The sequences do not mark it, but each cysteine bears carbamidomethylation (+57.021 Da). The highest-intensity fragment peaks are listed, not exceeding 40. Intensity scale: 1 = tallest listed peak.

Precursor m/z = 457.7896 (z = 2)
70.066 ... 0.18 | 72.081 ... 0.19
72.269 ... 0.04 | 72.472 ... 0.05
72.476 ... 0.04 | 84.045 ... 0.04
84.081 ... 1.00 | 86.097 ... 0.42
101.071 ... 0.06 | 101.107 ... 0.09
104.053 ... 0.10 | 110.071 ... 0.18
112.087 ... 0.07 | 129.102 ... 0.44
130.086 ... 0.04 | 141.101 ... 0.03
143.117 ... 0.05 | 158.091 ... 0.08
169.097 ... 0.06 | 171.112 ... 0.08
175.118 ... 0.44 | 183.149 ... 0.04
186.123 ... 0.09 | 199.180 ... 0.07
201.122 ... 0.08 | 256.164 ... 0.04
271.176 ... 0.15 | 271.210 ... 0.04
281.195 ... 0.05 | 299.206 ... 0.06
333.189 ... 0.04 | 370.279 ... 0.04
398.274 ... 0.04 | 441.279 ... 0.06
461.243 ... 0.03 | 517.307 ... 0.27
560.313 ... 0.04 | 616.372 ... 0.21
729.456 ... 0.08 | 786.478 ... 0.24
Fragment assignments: immonium V at 72.081 | immonium K-17 at 84.081 | immonium L/I at 86.097 | a1 at 101.107 | immonium R-17 at 112.087 | internal GI-28 at 143.117 | y1-17 at 158.091 | b2-17 at 169.097 | internal GI at 171.112 | y1 at 175.118 | b2 at 186.123 | internal VGV at 256.164 | a3 at 271.210 | b3-18 at 281.195 | b3 at 299.206 | a4 at 370.279 | b4 at 398.274 | y5 at 517.307 | y6 at 616.372 | y7 at 729.456 | y8 at 786.478
Peptide: KGIVGVVSR
Assignment confidence: very high
Formula: C40H75N13O11; Theoretical neutral mass: 913.5709 Da; Mass error: -6.8 ppm; Explained intensity: 68%; Backbone bonds with an ion: 5 of 8; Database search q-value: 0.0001; Protein match: Succinate--CoA ligase [ADP-forming] subunit alpha (sucD, A0A0K2G850); Organism: Nitrospira moscoviensis; Precursor neutral mass: 913.565 Da; Order taken from the database: G5-S8

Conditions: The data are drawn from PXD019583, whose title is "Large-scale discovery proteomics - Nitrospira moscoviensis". This one is from Nitrospira moscoviensis. Sample conditions: run type: fraction series; strain: M-1; genome: NZ_CP011801.1; material: cells; medium: NOB mineral salts medium with nitrite; setting: membrane bioreactor, steady state; extract: soluble protein fraction, high pH reversed-phase fractionated; fraction: high pH fraction 4. The peptides result from digestion with trypsin. The mass spectrometer used for acquisition was Q Exactive.